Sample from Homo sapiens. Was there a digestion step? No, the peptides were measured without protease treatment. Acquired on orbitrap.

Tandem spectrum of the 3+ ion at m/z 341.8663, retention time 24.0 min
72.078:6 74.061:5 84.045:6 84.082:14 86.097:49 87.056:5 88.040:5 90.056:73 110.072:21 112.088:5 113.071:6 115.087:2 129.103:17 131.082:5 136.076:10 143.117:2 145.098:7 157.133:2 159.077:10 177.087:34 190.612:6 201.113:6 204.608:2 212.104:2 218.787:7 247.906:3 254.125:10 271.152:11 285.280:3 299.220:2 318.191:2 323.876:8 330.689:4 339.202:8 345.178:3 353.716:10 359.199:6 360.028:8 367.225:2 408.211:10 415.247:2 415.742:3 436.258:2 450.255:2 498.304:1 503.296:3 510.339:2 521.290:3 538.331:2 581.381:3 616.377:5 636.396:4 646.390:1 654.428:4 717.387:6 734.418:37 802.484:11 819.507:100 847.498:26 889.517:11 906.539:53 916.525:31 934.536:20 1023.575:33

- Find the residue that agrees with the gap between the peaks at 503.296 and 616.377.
  The spacing of 113.081 matches leucine or isoleucine (L/I), whose residue mass is 113.084.

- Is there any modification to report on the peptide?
  No, none to report.

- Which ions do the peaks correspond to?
  y1	90.056
y2	177.087
y5	503.296
y6	616.377
b2	271.152
b3	408.211
b3 2+	204.608
b4	521.290
b5 2+	339.202
b6	734.418
b7	847.498
b8	934.536
y2-H2O	159.077
b2-NH3	254.125
b5-NH3 2+	330.689
b6-NH3	717.387
b6-NH3 2+	359.199
b7-H2O 2+	415.247
b7-NH3 2+	415.742
b8-H2O	916.525
a1	87.056
a7	819.507
a8	906.539
imm(L/I)	86.097
imm(H)	110.072
imm(R-NH3)	112.088

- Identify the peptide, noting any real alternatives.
  NRHLRGLSA
Certainty: confident, 99%

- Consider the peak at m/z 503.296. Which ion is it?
  The identity of the m/z 503.296 peak is y5: the last 5 residues (RGLSA), charge 1+.

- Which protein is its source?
  Transcription factor MafF (MAFF, Q9ULX9), residues 38 to 46.

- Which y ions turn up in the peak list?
  y1, y2, y5 and y6.

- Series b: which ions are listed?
  b2, b3, b4, b5, b6, b7 and b8.